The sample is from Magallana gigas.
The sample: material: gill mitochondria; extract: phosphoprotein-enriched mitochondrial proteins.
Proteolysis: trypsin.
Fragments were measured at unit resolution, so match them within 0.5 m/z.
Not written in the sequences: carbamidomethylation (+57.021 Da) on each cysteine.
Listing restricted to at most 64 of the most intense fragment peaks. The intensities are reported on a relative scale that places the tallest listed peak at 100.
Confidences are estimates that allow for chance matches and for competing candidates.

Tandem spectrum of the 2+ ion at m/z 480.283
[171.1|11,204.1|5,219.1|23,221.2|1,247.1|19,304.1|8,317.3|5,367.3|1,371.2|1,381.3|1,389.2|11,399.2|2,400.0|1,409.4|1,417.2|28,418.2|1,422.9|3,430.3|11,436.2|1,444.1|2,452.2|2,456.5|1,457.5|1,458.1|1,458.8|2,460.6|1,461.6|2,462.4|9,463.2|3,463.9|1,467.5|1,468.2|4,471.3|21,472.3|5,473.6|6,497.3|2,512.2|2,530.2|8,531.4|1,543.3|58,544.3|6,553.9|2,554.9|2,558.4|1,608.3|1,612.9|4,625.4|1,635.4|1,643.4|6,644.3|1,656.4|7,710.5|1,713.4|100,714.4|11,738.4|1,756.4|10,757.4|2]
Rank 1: DMGILLLGK (0.99)
Modifications: none; Formula: C43H78N10O12S; Theoretical neutral mass: 958.5521 Da; Cleavages seen: 7 of 8; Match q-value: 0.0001; Observed mass: 958.551 Da; Order not shown by the fragments: G8-K9
Fragment matches:
  204.1 y2
  219.1 a2
  247.1 b2
  304.1 b3
  317.3 y3
  399.2 b4-H2O
  417.2 b4
  418.2 b4 isotope
  422.9 y8 2+
  430.3 y4
  471.3 precursor-H2O 2+
  530.2 b5
  531.4 b5 isotope
  543.3 y5
  544.3 y5 isotope
  643.4 b6
  644.3 b6 isotope
  656.4 y6
  713.4 y7
  714.4 y7 isotope
  756.4 b7
  757.4 b7 isotope